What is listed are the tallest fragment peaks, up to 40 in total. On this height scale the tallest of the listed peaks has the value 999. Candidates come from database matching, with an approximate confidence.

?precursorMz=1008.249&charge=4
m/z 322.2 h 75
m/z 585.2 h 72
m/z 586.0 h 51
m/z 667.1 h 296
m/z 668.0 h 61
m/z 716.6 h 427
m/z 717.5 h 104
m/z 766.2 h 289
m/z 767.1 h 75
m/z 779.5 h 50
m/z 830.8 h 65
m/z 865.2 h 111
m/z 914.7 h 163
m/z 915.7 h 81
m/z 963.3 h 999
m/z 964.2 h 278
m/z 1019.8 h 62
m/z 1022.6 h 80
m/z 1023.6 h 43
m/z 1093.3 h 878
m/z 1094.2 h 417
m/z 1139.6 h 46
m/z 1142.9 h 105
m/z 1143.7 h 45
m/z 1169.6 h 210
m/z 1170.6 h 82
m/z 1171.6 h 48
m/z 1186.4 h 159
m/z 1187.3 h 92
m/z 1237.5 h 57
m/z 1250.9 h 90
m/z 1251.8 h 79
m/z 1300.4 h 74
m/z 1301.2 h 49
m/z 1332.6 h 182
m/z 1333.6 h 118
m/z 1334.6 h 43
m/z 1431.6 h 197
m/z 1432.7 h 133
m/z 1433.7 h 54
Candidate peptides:
* [+304.2054]-DVLM[+15.9949]QDFYVVESVFLPSEGSNLTPAHHYPDFR (very likely, 90%)
Share of listed intensity explained: 73%
Backbone bonds with an ion: 14 of 31
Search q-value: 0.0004
Measured neutral mass: 4028.967 Da
Order not fixed by the main ion series: D1-M4, Q5-D6, S17-T23, P24-D30, F31-R32
Ions assigned: 322.2 = y2, 667.1 = b8++, 716.6 = b9++, 766.2 = b10++, 779.5 = b4, 914.7 = y16++, 963.3 = y17++, 1019.8 = y18++, 1022.6 = b6, 1023.6 = b6 iso1, 1093.3 = y19++, 1139.6 = y9, 1142.9 = y20++, 1169.6 = b7, 1170.6 = b7 iso1, 1186.4 = y21++, 1250.9 = y22++, 1300.4 = y23++, 1332.6 = b8, 1333.6 = b8 iso1, 1431.6 = b9, 1432.7 = b9 iso1

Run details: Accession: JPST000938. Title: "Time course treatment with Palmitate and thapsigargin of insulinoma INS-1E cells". The biological material was derived from Rattus rattus. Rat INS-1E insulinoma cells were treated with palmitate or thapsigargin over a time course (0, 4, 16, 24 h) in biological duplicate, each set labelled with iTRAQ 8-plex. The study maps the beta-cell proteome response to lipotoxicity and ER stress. Proteolytic enzyme: trypsin. MS/MS on LTQ Orbitrap Velos, fragmentation by CID. MS2 resolution: low (0.5 m/z tolerance).